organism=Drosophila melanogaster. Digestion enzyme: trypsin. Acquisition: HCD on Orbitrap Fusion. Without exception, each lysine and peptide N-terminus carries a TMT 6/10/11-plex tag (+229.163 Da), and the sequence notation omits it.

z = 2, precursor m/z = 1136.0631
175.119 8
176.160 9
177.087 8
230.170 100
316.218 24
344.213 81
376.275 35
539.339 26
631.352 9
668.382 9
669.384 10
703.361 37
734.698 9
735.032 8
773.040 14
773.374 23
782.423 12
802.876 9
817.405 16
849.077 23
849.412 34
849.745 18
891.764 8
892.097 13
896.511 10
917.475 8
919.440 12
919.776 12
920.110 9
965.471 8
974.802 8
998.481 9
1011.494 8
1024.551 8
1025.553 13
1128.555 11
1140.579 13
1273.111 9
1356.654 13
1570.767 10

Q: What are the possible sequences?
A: NPFDNVTDDELNEYK
Chance of being right: 0.99

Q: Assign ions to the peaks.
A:
230.17: cleaved tag
316.22: a1
344.21: b1
376.28: y1
539.34: y2
668.38: y3
703.36: b4
782.42: y4
817.41: b5
1024.55: y6

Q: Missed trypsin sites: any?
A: There are none.

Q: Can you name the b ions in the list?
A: b1, b4 and b5.

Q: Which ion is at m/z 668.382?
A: m/z 668.382 is identified as y3, representing the last 3 residues (EYK), charge 1+.